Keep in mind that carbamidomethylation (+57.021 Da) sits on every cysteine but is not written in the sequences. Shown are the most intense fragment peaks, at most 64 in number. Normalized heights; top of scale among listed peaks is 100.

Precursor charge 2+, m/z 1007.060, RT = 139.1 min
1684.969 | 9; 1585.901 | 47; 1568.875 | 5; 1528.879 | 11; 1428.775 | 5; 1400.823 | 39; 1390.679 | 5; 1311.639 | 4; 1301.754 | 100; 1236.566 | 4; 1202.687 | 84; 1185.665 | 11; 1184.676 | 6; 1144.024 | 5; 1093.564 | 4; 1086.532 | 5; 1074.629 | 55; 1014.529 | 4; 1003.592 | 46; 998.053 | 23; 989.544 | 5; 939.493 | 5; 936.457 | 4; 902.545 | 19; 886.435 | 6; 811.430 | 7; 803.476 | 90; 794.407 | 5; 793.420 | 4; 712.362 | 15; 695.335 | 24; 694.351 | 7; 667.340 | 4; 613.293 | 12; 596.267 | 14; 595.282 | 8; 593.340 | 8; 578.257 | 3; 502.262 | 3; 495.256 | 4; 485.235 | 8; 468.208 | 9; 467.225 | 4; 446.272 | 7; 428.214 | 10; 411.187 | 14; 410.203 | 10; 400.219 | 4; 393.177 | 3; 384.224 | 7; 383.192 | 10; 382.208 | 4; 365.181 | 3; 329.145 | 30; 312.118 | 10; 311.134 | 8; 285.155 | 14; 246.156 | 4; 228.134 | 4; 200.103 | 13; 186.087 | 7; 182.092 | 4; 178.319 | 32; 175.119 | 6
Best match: QAEVGQVVQATVPIFSLAR (99%)
Elemental formula: C90H149N25O27 | Calculated monoisotopic mass: 2012.1055 Da | Bonds covered: 15 of 18 | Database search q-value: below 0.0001 | Stretches of unproven order: Q1-A2, P13-I14, S16-L17
Peaks accounted for:
175.119  y1
182.092  b2-H2O
186.087  internal-GQ
200.103  b2
228.134  internal-QV
246.156  y2
285.155  internal-VGQ
311.134  b3-H2O
312.118  b3-NH3
329.145  b3
384.224  internal-VGQV
400.219  a4
410.203  b4-H2O
411.187  b4-NH3
428.214  b4
446.272  y4
467.225  b5-H2O
468.208  b5-NH3
485.235  b5
593.340  y5
595.282  b6-H2O
596.267  b6-NH3
613.293  b6
694.351  b7-H2O
695.335  b7-NH3
712.362  b7
793.420  b8-H2O
794.407  b8-NH3
803.476  y7
811.430  b8
902.545  y8
939.493  b9
998.053  prec-H2O++
1003.592  y9
1074.629  y10
1093.564  b11-H2O
1184.676  y11-H2O
1185.665  y11-NH3
1202.687  y11
1301.754  y12
1400.823  y13
1528.879  y14
1568.875  y15-NH3
1585.901  y15
1684.969  y16

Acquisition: Digestion of the proteins employed trypsin. The spectra were recorded with HCD fragmentation.